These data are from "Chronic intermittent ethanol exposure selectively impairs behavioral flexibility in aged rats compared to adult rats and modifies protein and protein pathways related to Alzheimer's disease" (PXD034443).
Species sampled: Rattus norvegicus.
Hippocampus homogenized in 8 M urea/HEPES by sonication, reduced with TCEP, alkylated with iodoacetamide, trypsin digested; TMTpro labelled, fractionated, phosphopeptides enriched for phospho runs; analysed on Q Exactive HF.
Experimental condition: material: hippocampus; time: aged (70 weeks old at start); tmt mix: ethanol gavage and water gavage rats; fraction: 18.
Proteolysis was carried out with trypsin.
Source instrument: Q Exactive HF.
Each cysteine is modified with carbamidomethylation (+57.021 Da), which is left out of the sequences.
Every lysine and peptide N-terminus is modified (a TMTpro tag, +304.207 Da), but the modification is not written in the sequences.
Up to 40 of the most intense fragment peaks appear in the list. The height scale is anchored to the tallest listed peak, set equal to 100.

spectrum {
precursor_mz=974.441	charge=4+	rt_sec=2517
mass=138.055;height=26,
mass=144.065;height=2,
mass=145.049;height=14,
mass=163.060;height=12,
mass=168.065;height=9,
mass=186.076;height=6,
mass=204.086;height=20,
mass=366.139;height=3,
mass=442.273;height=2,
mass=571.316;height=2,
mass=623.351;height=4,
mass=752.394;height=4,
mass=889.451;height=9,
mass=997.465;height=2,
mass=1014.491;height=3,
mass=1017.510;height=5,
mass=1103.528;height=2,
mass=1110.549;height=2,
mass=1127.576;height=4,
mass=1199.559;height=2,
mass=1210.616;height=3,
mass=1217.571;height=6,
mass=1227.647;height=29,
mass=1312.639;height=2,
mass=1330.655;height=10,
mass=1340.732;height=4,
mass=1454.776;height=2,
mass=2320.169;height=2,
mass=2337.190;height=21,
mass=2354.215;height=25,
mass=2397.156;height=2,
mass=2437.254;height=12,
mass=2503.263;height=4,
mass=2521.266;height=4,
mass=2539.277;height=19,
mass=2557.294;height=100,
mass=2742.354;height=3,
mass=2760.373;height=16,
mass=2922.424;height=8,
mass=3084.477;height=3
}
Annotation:
623.351: y5
752.394: y6 +E
889.451: y7 +H
1017.510: y8 +Q
1227.647: y10 +PI
1340.732: y11 +L
1454.776: y12 +N
442.273: b1 +H
571.316: b2 +E
1014.491: b6
1127.576: b7 +L
1210.616: y10-NH3
997.465: b6-NH3
1110.549: b7-NH3
138.055: oxonium HexNAc fragment
144.065: oxonium HexNAc fragment
168.065: oxonium HexNAc-2H2O
186.076: oxonium HexNAc-H2O
204.086: oxonium HexNAc
366.139: oxonium HexHexNAc
2354.215: Y0
2557.294: Y1
2760.373: Y2
2922.424: Y3
3084.477: Y4
Putative peptide: HEN(+1540.53)NTNLPIQHEFSLTR
Conf.: good
Other candidates: -
Formula: C154[13C]7H257N31[15N]2O77 | Calculated monoisotopic mass: 3893.7385 Da | Intensity explained: 72% | Backbone bonds with an ion: 9 of 16 | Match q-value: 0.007 | Protein: Thy-1 membrane glycoprotein (Thy1, P01830) | Location: 40-56 | Species: Rattus norvegicus | Precursor neutral mass: 3893.735 Da